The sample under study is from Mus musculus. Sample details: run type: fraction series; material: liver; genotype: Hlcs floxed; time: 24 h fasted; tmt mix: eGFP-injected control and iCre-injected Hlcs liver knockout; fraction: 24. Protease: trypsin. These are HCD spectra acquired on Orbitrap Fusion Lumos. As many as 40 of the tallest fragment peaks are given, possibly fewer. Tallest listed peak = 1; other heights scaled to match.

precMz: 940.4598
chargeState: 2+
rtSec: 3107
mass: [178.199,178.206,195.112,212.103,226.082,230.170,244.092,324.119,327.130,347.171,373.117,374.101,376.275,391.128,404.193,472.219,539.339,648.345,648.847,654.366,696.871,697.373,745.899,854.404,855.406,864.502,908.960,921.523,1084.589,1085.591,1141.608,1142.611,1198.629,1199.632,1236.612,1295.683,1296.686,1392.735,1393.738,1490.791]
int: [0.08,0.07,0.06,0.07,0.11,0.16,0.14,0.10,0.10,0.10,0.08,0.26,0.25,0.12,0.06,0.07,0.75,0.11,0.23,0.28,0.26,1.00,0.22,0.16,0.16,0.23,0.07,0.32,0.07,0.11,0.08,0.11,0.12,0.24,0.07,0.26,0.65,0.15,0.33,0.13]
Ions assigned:
376.275: y1 +K[+229.1629]
539.339: y2 +Y
654.366: y3 +D
864.502: y5 +PI
921.523: y6 +G
1084.589: y7 +Y
1141.608: y8 +G
1198.629: y9 +G
1295.683: y10 +P
648.345: y10^2
1392.735: y11 +P
696.871: y11^2
244.092: b2 +QD
391.128: b3 +M[+15.9949]
226.082: b2-18
327.130: b3-64
373.117: b3-18
374.101: b3-17
195.112: internal-PP
212.103: internal-PGG
472.219: internal-PPGGY
230.170: whole tag
Best match: QDM[+15.9949]PPPGGYGPIDYK[+229.1629]
P(correct): 0.99
PTMs: oxidation on M3 and a TMT 6/10/11-plex tag on K15
Theoretical neutral mass: 1878.9025 Da
Matched intensity: 51%
Bond coverage: 12 of 14
Order not fixed by the main ion series: Q1-D2, P11-I12